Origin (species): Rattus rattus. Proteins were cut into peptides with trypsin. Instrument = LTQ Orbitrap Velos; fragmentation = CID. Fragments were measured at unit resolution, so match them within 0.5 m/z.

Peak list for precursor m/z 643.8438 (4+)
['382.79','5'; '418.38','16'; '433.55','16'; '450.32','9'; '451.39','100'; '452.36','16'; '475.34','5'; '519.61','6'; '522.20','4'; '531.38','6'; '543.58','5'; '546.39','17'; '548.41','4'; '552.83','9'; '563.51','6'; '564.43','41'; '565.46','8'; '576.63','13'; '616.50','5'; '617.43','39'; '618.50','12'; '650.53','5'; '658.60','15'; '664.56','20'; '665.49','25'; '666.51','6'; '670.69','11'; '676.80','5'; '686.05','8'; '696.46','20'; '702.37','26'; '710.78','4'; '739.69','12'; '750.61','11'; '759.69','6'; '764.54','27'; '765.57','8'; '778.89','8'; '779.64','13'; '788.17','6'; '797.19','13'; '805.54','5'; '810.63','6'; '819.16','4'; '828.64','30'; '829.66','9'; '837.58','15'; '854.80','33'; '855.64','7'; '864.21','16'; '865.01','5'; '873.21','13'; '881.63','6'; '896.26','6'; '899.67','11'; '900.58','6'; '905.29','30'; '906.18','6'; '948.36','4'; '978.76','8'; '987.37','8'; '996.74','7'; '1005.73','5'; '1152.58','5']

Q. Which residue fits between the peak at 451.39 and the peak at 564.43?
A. Gap 113.04: leucine or isoleucine (L/I), residue mass 113.08.

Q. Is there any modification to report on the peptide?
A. Yes, the peptide bears an iTRAQ 8-plex tag on the N-terminus, oxidation on M12 and an iTRAQ 8-plex tag on K19.

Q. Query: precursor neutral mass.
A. Applying (m/z − 1.00728) × 4 yields 2571.346 Da.

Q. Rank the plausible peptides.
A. (itraq8)-IGAAFTDDGFAM(ox)GVAYTLK(itraq8)
Est. probability: 0.99

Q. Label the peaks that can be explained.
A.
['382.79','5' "none"; '418.38','16' "b1"; '433.55','16' "none"; '450.32','9' "y5 2+"; '451.39','100' "y1"; '452.36','16' "y1 iso1"; '475.34','5' "b2"; '519.61','6' "none"; '522.20','4' "none"; '531.38','6' "none"; '543.58','5' "none"; '546.39','17' "b3"; '548.41','4' "none"; '552.83','9' "none"; '563.51','6' "none"; '564.43','41' "y2"; '565.46','8' "y2 iso1"; '576.63','13' "none"; '616.50','5' "none"; '617.43','39' "b4"; '618.50','12' "b4 iso1"; '650.53','5' "b10 2+"; '658.60','15' "none"; '664.56','20' "none"; '665.49','25' "y3"; '666.51','6' "y3 iso1"; '670.69','11' "none"; '676.80','5' "none"; '686.05','8' "b11 2+"; '696.46','20' "none"; '702.37','26' "none"; '710.78','4' "none"; '739.69','12' "y11 2+"; '750.61','11' "b12-H2O 2+"; '759.69','6' "none"; '764.54','27' "b5"; '765.57','8' "b5 iso1"; '778.89','8' "b13-H2O 2+"; '779.64','13' "none"; '788.17','6' "none"; '797.19','13' "y12 2+"; '805.54','5' "none"; '810.63','6' "y4-H2O"; '819.16','4' "none"; '828.64','30' "y4"; '829.66','9' "y4 iso1"; '837.58','15' "b14 2+ or a6"; '854.80','33' "y13 2+"; '855.64','7' "none"; '864.21','16' "b15-H2O 2+"; '865.01','5' "none"; '873.21','13' "b15 2+"; '881.63','6' "y5-H2O"; '896.26','6' "none"; '899.67','11' "y5"; '900.58','6' "y5 iso1"; '905.29','30' "y14 2+"; '906.18','6' "none"; '948.36','4' "none"; '978.76','8' "y15 2+"; '987.37','8' "none"; '996.74','7' "none"; '1005.73','5' "none"; '1152.58','5' "b9"]

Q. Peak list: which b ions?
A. b1, b2, b3, b4, b5, b9, b10, b11 and b15.

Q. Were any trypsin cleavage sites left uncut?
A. There are none.

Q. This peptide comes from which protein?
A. WASH complex subunit 4 (Washc4, A0ABK0LHS6, Rattus norvegicus), residues 1041 to 1059.

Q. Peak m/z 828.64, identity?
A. m/z 828.64, ion y4, the last 4 residues (YTLK), charge 1+.